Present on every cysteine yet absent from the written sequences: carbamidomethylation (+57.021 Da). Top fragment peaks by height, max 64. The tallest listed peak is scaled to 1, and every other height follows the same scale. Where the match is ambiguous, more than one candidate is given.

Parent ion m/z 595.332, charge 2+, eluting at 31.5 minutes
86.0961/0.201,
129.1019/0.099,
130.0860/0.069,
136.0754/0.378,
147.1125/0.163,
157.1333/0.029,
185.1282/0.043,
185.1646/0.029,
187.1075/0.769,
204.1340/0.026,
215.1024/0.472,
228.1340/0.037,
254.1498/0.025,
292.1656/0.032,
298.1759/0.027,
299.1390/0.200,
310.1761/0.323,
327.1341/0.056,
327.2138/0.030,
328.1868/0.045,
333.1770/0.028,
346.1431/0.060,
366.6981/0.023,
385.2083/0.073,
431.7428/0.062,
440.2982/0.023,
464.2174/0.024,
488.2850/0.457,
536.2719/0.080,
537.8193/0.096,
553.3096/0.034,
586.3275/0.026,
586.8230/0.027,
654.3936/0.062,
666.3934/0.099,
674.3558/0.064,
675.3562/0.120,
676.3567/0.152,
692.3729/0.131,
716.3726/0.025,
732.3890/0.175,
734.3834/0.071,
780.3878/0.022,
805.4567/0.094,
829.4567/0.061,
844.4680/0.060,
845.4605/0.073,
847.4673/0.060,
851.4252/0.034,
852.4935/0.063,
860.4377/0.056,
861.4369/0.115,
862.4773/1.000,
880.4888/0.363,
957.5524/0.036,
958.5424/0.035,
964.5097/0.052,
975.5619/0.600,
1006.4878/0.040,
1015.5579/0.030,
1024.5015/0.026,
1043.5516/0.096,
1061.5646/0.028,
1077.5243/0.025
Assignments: 147.11 [y1 +K], 310.18 [y2 +Y], 536.27 [y4 +PE], 692.37 [y5 +R], 805.46 [y6 +I], 862.48 [y7 +G], 431.74 [y7^2], 975.56 [y8 +I], 488.29 [y8^2], 537.82 [y9^2 +V], 215.10 [b2 +DV], 328.19 [b3 +I], 385.21 [b4 +G], 654.39 [b6 +IR], 880.49 [b8 +PE], 1043.55 [b9 +Y], 129.10 [y1-H2O], 130.09 [y1-NH3], 292.17 [y2-H2O], 674.36 [y5-H2O], 844.47 [y7-H2O], 957.55 [y8-H2O], 958.54 [y8-NH3], 187.11 [a2], 852.49 [a8], 1015.56 [a9], 586.33 [p-H2O^2], 586.82 [p-NH3^2], 327.21 [int(GIR)], 440.30 [int(IGIR)], 86.10 [immonium L/I], 136.08 [immonium Y]
Putative IDs: {"DVIGIRPEYK": 0.99}
Mods: none; Intensity explained: 76%; Neutral mass: 1188.649 Da; Residues whose order the peaks leave open: P7-E8

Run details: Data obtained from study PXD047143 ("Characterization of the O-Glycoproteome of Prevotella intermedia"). The material is from Prevotella intermedia ATCC 25611 = DSM 20706. Sample conditions: strain: ATCC 25611. Enzymatic digestion was performed using trypsin. Acquisition instrument: Orbitrap Fusion Lumos.